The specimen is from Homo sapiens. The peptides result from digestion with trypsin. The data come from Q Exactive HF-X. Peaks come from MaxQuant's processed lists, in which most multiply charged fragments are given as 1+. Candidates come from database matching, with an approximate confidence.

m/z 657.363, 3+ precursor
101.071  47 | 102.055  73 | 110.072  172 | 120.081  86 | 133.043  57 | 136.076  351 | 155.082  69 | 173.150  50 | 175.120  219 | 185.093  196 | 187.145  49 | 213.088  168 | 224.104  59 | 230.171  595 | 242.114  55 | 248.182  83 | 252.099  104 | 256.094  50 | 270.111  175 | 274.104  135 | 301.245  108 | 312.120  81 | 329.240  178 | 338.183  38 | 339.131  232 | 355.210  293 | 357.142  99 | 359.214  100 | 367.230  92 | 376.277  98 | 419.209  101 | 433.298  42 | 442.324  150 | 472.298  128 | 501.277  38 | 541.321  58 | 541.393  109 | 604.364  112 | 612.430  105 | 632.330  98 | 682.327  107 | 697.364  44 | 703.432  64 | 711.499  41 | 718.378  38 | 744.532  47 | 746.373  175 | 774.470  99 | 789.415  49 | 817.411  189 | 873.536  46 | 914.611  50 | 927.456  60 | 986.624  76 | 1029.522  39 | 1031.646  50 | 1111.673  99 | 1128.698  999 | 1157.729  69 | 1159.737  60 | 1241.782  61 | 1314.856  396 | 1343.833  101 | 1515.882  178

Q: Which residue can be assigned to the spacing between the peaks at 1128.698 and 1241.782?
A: Gap 113.084: leucine or isoleucine (L/I), residue mass 113.084.

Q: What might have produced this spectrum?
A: DPGSVGDTIPSAELVK[+229.1629]R
Estimated confidence: confident, 99%
Competing matches: -

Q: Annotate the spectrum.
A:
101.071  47 ? | 102.055  73 imm. E | 110.072  172 ? | 120.081  86 ? | 133.043  57 ? | 136.076  351 ? | 155.082  69 ? | 173.150  50 ? | 175.120  219 y1 | 185.093  196 a2 | 187.145  49 ? | 213.088  168 b2 | 224.104  59 ? | 230.171  595 whole tag | 242.114  55 a3 | 248.182  83 ? | 252.099  104 b3-H2O | 256.094  50 internal-GDT-H2O | 270.111  175 b3 | 274.104  135 internal-GDT | 301.245  108 ? | 312.120  81 ? | 329.240  178 ? | 338.183  38 ? | 339.131  232 b4-H2O | 355.210  293 ? | 357.142  99 b4 | 359.214  100 ? | 367.230  92 ? | 376.277  98 ? | 419.209  101 ? | 433.298  42 ? | 442.324  150 ? | 472.298  128 ? | 501.277  38 ? | 541.321  58 ? | 541.393  109 ? | 604.364  112 ? | 612.430  105 ? | 632.330  98 ? | 682.327  107 ? | 697.364  44 ? | 703.432  64 ? | 711.499  41 ? | 718.378  38 ? | 744.532  47 y4 | 746.373  175 ? | 774.470  99 ? | 789.415  49 ? | 817.411  189 ? | 873.536  46 ? | 914.611  50 ? | 927.456  60 ? | 986.624  76 ? | 1029.522  39 ? | 1031.646  50 y7 | 1111.673  99 y8-NH3 | 1128.698  999 y8 | 1157.729  69 ? | 1159.737  60 ? | 1241.782  61 y9 | 1314.856  396 ? | 1343.833  101 ? | 1515.882  178 ?

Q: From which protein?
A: Proteasome activator complex subunit 4 (PSME4, Q14997), residues 1743 to 1759.